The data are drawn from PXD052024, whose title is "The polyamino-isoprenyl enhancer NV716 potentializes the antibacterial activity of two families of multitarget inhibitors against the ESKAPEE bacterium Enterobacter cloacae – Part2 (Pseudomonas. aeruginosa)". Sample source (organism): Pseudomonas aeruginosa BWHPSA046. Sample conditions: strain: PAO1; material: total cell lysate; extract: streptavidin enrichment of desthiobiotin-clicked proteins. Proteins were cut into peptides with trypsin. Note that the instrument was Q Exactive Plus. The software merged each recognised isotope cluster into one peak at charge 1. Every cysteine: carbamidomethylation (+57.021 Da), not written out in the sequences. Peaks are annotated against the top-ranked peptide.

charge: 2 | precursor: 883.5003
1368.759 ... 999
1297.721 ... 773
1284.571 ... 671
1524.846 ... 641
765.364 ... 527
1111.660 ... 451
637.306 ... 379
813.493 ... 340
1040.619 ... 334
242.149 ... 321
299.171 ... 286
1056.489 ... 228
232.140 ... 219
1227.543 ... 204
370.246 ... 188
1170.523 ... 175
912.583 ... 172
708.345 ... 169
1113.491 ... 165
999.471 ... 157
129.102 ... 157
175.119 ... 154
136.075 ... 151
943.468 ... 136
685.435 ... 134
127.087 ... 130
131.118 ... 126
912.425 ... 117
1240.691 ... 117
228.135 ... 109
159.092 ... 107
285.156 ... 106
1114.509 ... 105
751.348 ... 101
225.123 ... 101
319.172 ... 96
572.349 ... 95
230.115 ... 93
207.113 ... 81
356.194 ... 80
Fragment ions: 175.119 = y1; 232.140 = y2; 572.349 = y5; 685.435 = y6; 813.493 = y7; 1040.619 = y9; 1111.660 = y10; 1240.691 = y11; 1297.721 = y12; 1368.759 = y13; 1524.846 = y15; 242.149 = b2; 299.171 = b3; 225.123 = b2-NH3; 228.135 = QV internal; 285.156 = QGV internal; 356.194 = QVQ internal
Ranked matches: {"LQGVAGEAQVQLNLLGR": 0.99}
Formula: C76H132N24O24 | Backbone bonds with an ion: 12 of 16 | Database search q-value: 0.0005 | Observed mass: 1764.986 Da